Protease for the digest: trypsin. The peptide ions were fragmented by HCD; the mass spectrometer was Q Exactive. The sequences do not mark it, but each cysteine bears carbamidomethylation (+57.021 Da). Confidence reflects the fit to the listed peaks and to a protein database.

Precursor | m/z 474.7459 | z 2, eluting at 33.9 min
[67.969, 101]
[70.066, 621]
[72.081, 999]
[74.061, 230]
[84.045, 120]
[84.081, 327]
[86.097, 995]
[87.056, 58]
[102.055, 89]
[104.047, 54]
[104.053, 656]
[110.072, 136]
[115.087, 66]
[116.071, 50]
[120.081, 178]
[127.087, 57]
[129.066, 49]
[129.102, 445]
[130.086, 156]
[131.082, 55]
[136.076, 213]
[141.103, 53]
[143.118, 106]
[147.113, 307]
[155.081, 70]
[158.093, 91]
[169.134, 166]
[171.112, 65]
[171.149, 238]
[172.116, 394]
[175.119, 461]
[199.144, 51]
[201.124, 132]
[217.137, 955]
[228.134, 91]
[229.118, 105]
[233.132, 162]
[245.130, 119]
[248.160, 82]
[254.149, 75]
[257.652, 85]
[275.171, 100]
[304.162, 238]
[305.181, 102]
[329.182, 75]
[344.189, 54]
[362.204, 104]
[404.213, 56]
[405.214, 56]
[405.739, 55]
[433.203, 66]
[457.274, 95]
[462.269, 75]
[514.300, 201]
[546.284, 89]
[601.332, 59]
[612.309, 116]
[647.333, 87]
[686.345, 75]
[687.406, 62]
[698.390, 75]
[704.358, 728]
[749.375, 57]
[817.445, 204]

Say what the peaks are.
- 74.061: imm. T
- 84.045: imm. E-H2O
- 86.097: imm. L/I
- 102.055: imm. E
- 104.053: imm. M
- 158.093: y1-NH3+
- 175.119: y1+
- 217.137: a2+
- 245.130: b2+
- 304.162: y2+
- 433.203: y3+
- 546.284: y4+
- 647.333: y5+
- 686.345: y6-H2O+
- 704.358: y6+
- 817.445: y7+

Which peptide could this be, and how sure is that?
1. MLGTIEER - 99%